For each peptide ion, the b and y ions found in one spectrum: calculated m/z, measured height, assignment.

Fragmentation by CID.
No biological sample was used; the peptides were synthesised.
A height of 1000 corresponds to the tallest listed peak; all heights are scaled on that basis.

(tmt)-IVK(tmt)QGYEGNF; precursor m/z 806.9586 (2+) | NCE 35
    [343.2543]=125 [b1]
    [442.3227]=31 [b2]
    [492.8340]=62 [b5++]
    [574.3656]=125 [b6++]
    [638.8869]=625 [b7++]
    [667.3976]=188 [b8++]
    [724.4191]=1000 [b9++]
    [799.5806]=62 [b3]
    [927.6392]=31 [b4]
    [1147.7240]=31 [b6]
    [1171.5945]=94 [y8]
    [1270.6630]=125 [y9]

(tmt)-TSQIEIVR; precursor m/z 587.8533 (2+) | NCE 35
    [175.1190]=180 [y1]
    [274.1874]=40 [y2]
    [315.2027]=10 [y5++]
    [331.2179]=100 [b1]
    [387.2714]=460 [y3]
    [418.2499]=70 [b2]
    [516.3140]=120 [y4]
    [546.3085]=230 [b3]
    [629.3981]=110 [y5]
    [659.3926]=220 [b4]
    [757.4567]=80 [y6]
    [788.4351]=1000 [b5]
    [844.4887]=260 [y7]
    [901.5192]=530 [b6]
    [1000.5876]=490 [b7]

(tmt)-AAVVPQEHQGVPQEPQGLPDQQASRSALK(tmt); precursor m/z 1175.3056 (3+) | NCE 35
    [372.2444]=52 [b2]
    [376.2757]=125 [y1]
    [471.3128]=188 [b3]
    [481.3032]=10 [y7++]
    [545.3325]=42 [y8++]
    [570.3813]=365 [b4]
    [595.3300]=104 [b9++]
    [609.3618]=271 [y9++]
    [623.8407]=62 [b10++]
    [647.4290]=83 [y4]
    [667.4340]=21 [b5]
    [673.3749]=125 [b11++]
    [715.4017]=94 [y11++]
    [771.9437]=42 [y12++]
    [785.9306]=31 [b13++]
    [795.4926]=31 [b6]
    [800.4544]=73 [y13++]
    [803.5300]=31 [y5]
    [850.4519]=83 [b14++]
    [864.4837]=21 [y14++]
    [890.5621]=31 [y6]
    [913.0101]=552 [y15++]
    [924.5352]=62 [b7]
    [961.5992]=21 [y7]
    [963.0076]=83 [b16++]
    [977.5314]=42 [y16++]
    [991.5183]=21 [b17++]
    [1041.5607]=31 [y17++]
    [1048.0603]=73 [b18++]
    [1061.5941]=73 [b8]
    [1089.6577]=625 [y8]
    [1096.5867]=52 [b19++]
    [1139.6212]=479 [y19++]
    [1154.1002]=302 [b20++]
    [1189.6527]=115 [b9]
    [1217.7163]=188 [y9]
    [1232.1613]=73 [y21++]
    [1246.6742]=73 [b10]
    [1282.1588]=42 [b22++]
    [1300.6908]=135 [y22++]
    [1317.6774]=73 [b23++]
    [1332.7433]=21 [y10]
    [1345.7426]=500 [b11]
    [1361.1934]=62 [b24++]
    [1365.2120]=94 [y23++]
    [1429.7960]=198 [y11]
    [1439.2439]=42 [b25++]
    [1477.7677]=1000 [y25++]
    [1527.3019]=31 [y26++]
    [1542.8801]=21 [y12]
    [1570.8539]=42 [b13]
    [1576.8362]=52 [y27++]
    [1599.9016]=21 [y13]
    [1612.3547]=73 [y28++]
    [1699.8965]=167 [b14]
    [1825.0129]=177 [y15]
    [1925.0078]=10 [b16]
    [1954.0555]=31 [y16]

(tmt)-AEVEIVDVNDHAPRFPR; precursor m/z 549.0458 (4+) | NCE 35
    [248.4819]=10 [y6+++]
    [294.1682]=30 [y7+++]
    [336.7007]=10 [y5++]
    [372.2192]=30 [y6++]
    [403.5476]=110 [y10+++]
    [430.2499]=30 [b2]
    [440.7487]=210 [y7++]
    [441.8899]=120 [y11+++]
    [474.9128]=360 [y12+++]
    [498.2621]=60 [y8++]
    [512.6074]=240 [y13+++]
    [529.3184]=130 [b3]
    [555.2836]=80 [y9++]
    [588.6444]=10 [y15+++]
    [604.8178]=240 [y10++]
    [658.3609]=440 [b4]
    [662.3312]=1000 [y11++]
    [672.3940]=10 [y5]
    [673.6881]=10 [b16+++]
    [711.8655]=590 [y12++]
    [761.3910]=10 [b12++]
    [768.4075]=130 [y13++]
    [771.4450]=300 [b5]
    [870.5134]=30 [b6]
    [985.5403]=40 [b7]

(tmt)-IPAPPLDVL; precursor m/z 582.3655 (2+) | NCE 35
    [231.1703]=59 [y2]
    [343.2543]=235 [b1]
    [511.3441]=1000 [b3]
    [653.3868]=823 [y6]
    [818.5338]=176 [b6]
    [821.4767]=294 [y8]
    [933.5607]=765 [b7]

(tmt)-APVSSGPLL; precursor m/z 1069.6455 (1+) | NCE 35
    [301.2073]=40 [b1]
    [342.2387]=50 [y3]
    [398.2601]=30 [b2]
    [399.2602]=50 [y4]
    [486.2922]=50 [y5]
    [497.3285]=270 [b3]
    [573.3243]=130 [y6]
    [584.3605]=300 [b4]
    [671.3926]=380 [b5]
    [672.3926]=20 [y7]
    [728.4140]=480 [b6]
    [769.4454]=1000 [y8]
    [825.4668]=130 [b7]
    [938.5508]=880 [b8]

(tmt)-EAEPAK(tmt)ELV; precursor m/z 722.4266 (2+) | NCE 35
    [231.1703]=10 [y2]
    [359.2128]=160 [b1]
    [360.2129]=40 [y3]
    [430.2499]=140 [b2]
    [443.2840]=20 [y6++]
    [542.8238]=210 [b6++]
    [543.3239]=30 [y8++]
    [559.2925]=620 [b3]
    [607.3451]=950 [b7++]
    [656.3453]=50 [b4]
    [663.8871]=1000 [b8++]
    [717.4708]=30 [y4]
    [727.3824]=20 [b5]
    [788.5079]=30 [y5]
    [885.5607]=680 [y6]
    [1014.6033]=90 [y7]
    [1085.6404]=210 [y8]

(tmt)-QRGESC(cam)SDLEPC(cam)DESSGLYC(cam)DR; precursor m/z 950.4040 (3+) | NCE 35
    [358.2288]=20 [b1]
    [394.2166]=20 [b5++]
    [450.1765]=40 [y3]
    [474.2320]=40 [b6++]
    [514.3299]=10 [b2]
    [517.7480]=40 [b7++]
    [543.7297]=60 [y9++]
    [571.3514]=10 [b3]
    [575.2614]=1000 [b8++]
    [601.2432]=20 [y10++]
    [613.2399]=80 [y4]
    [631.8035]=170 [b9++]
    [696.3248]=910 [b10++]
    [700.3940]=20 [b4]
    [726.3239]=30 [y5]
    [729.7849]=350 [y12++]
    [744.8511]=60 [b11++]
    [783.3454]=80 [y6]
    [787.4260]=20 [b5]
    [824.8665]=50 [b12++]
    [870.3774]=90 [y7]
    [882.3799]=520 [b13++]
    [908.3616]=20 [y15++]
    [957.4095]=80 [y8]
    [990.4172]=50 [b15++]
    [1031.8929]=10 [y17++]
    [1034.4886]=40 [b7]
    [1062.4440]=20 [b17++]
    [1086.4520]=260 [y9]
    [1118.9861]=80 [b18++]
    [1149.5156]=60 [b8]
    [1200.5177]=20 [b19++]
    [1201.4790]=120 [y10]
    [1246.4916]=20 [y21++]
    [1262.5996]=60 [b9]
    [1280.5331]=20 [b20++]
    [1338.0465]=180 [b21++]
    [1361.5096]=60 [y11]
    [1391.6422]=390 [b10]
    [1458.5624]=400 [y12]
    [1587.6050]=20 [y13]
    [1700.6891]=80 [y14]

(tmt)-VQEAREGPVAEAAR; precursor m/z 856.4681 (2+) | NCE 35
    [317.1932]=260 [y3]
    [329.2386]=130 [b1]
    [446.2358]=40 [y4]
    [457.2972]=160 [b2]
    [500.2747]=30 [b7++]
    [517.2729]=70 [y5]
    [528.2833]=10 [y10++]
    [563.8018]=220 [y11++]
    [586.3398]=490 [b3]
    [598.3353]=70 [b9++]
    [628.3231]=30 [y12++]
    [633.8538]=30 [b10++]
    [657.3769]=90 [b4]
    [692.3524]=70 [y13++]
    [698.3751]=300 [b11++]
    [713.3940]=110 [y7]
    [733.8937]=220 [b12++]
    [769.4122]=580 [b13++]
    [770.4155]=1000 [y8]
    [813.4780]=210 [b5]
    [899.4581]=230 [y9]
    [942.5206]=430 [b6]
    [999.5421]=90 [b7]
    [1055.5592]=10 [y10]
    [1096.5948]=10 [b8]
    [1126.5963]=380 [y11]
    [1195.6632]=90 [b9]
    [1255.6389]=20 [y12]
    [1266.7003]=50 [b10]
    [1383.6975]=20 [y13]
    [1395.7429]=590 [b11]
    [1466.7800]=60 [b12]
    [1537.8171]=460 [b13]

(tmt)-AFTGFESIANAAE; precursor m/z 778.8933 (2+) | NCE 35
    [301.2073]=100 [b1]
    [404.1776]=200 [y4]
    [448.2757]=100 [b2]
    [475.2147]=400 [y5]
    [549.3234]=100 [b3]
    [588.2988]=200 [y6]
    [606.3448]=200 [b4]
    [675.3308]=200 [y7]
    [753.4133]=300 [b5]
    [882.4559]=500 [b6]
    [951.4418]=200 [y9]
    [969.4879]=200 [b7]
    [1082.5720]=1000 [b8]
    [1153.6091]=400 [b9]
    [1267.6520]=200 [b10]
    [1338.6891]=100 [b11]

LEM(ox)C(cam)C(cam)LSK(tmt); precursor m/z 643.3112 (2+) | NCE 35
    [243.1339]=20 [b2]
    [376.2757]=470 [y1]
    [390.1693]=70 [b3]
    [448.7302]=20 [y5++]
    [463.3078]=810 [y2]
    [522.2479]=1000 [y6++]
    [550.2000]=90 [b4]
    [576.3918]=350 [y3]
    [586.7692]=80 [y7++]
    [710.2307]=130 [b5]
    [736.4225]=280 [y4]
    [823.3147]=250 [b6]
    [896.4531]=320 [y5]
    [910.3467]=130 [b7]
    [1043.4885]=50 [y6]

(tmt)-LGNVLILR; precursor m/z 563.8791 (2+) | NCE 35
    [175.1190]=210 [y1]
    [288.2030]=50 [y2]
    [343.2543]=40 [b1]
    [392.7556]=10 [y7++]
    [400.2757]=30 [b2]
    [401.2871]=50 [y3]
    [514.3712]=520 [y4]
    [613.4396]=660 [y5]
    [726.4711]=1000 [b5]
    [727.4825]=320 [y6]
    [784.5040]=140 [y7]
    [839.5552]=830 [b6]
    [952.6393]=390 [b7]

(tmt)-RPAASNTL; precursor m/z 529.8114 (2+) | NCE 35
    [233.1496]=93 [y2]
    [313.2028]=56 [b4++]
    [347.1925]=19 [y3]
    [356.7188]=93 [b5++]
    [386.2713]=204 [b1]
    [413.7403]=315 [b6++]
    [434.2245]=93 [y4]
    [464.2641]=1000 [b7++]
    [483.3241]=37 [b2]
    [505.2617]=37 [y5]
    [554.3612]=19 [b3]
    [625.3983]=74 [b4]
    [673.3515]=148 [y7]
    [712.4304]=74 [b5]
    [826.4733]=167 [b6]
    [927.5209]=37 [b7]

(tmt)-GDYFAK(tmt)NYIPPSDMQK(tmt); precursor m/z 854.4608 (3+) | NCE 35
    [376.2757]=50 [y1]
    [402.2186]=30 [b2]
    [467.7469]=10 [y6++]
    [504.3343]=20 [y2]
    [516.2733]=190 [y7++]
    [570.8263]=30 [b6++]
    [627.8478]=120 [b7++]
    [635.3748]=110 [y3]
    [709.3795]=560 [b8++]
    [712.3503]=20 [b4]
    [750.4017]=20 [y4]
    [765.9215]=1000 [b9++]
    [783.3875]=10 [b5]
    [814.4479]=40 [b10++]
    [837.4338]=50 [y5]
    [889.9974]=20 [y11++]
    [925.5159]=10 [y12++]
    [934.4865]=60 [y6]
    [964.0037]=80 [b13++]
    [999.0502]=10 [y13++]
    [1031.5393]=630 [y7]
    [1080.5818]=60 [y14++]
    [1093.5532]=10 [b15++]
    [1144.6234]=30 [y8]
    [1417.7516]=20 [b8]
    [1530.8357]=70 [b9]